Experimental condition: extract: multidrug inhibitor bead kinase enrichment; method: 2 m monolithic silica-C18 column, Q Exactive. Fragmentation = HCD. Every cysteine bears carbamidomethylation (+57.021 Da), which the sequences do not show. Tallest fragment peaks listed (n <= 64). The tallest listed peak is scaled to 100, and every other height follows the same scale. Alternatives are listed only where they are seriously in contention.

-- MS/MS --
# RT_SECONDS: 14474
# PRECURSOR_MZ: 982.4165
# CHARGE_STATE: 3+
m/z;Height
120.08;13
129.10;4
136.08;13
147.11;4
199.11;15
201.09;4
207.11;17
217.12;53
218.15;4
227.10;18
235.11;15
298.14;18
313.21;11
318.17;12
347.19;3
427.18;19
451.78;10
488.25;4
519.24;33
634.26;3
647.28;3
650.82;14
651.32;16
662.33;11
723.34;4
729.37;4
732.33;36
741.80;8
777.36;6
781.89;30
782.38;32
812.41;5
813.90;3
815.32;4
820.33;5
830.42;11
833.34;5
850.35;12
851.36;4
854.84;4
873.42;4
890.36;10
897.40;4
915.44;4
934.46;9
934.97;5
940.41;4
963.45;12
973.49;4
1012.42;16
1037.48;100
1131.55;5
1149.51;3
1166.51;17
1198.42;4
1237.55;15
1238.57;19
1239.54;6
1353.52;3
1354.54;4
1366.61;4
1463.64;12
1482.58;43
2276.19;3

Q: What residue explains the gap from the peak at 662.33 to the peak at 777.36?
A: The step is 115.03; aspartate (D) has residue mass 115.03 and matches it.

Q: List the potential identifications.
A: AYFSQYHDPEDEPEAEPYDESVEAK (confidence 99%)

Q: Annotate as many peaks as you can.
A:
* 1037.48 = y9
* 1482.58 = b12
* 732.33 = y13^2
* 519.24 = y9^2
* 427.18 = internal EPEA
* 298.14 = internal PEA
* 227.10 = internal PE
* 1166.51 = y10
* 207.11 = a2
* 1012.42 = b8
* 199.11 = internal PE-CO
* 1237.55 = y11
* 235.11 = b2
* 136.08 = Y immonium
* 120.08 = F immonium
* 1463.64 = y13
* 662.33 = y6
* 890.36 = b15^2
* 741.80 = b12^2
* 777.36 = y7
* 147.11 = y1
* 940.41 = y8
* 897.40 = b7
* 218.15 = y2
* 129.10 = y1-H2O
* 201.09 = internal EA
* 854.84 = b14^2
* 1366.61 = y12
* 723.34 = y13-H2O^2
* 1149.51 = y10-NH3
* 347.19 = y3
* 1353.52 = b11